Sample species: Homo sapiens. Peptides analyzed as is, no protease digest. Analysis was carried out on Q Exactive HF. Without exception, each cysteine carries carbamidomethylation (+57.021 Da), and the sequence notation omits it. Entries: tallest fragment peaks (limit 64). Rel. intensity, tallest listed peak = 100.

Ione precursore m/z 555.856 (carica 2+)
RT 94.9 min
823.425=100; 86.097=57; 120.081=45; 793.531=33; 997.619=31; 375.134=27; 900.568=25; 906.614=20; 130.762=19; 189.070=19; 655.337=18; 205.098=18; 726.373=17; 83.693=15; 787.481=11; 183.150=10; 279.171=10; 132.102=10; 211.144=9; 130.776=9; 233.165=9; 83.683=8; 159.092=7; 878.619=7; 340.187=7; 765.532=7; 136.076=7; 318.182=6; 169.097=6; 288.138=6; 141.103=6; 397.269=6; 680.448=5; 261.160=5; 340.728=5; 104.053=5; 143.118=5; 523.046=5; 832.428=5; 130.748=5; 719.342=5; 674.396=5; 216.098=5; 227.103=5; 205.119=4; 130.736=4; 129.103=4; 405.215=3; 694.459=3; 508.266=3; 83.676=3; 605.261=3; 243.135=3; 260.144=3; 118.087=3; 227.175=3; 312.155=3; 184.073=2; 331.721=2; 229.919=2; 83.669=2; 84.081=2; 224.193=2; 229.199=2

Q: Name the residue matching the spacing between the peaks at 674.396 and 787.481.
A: Gap of 113.085 observed, consistent with residue mass 113.084 for leucine or isoleucine (L/I).

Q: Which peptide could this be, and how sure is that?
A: LPLLRTVLW
Match confidence: almost certain, 99%

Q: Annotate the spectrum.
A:
86.097	Imm-L/I
159.092	Imm-W
183.150	a(2)
205.098	y(1)
211.144	b(2)
318.182	y(2)
397.269	b(7)++
674.396	y(5)
680.448	internal PLLRTV
694.459	b(6)
765.532	a(7)
787.481	y(6)
793.531	b(7)
878.619	a(8)
900.568	y(7)
906.614	b(8)
997.619	y(8)

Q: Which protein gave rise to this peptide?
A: Ephrin-A4 (EFNA4, P52798), residues 4 to 12.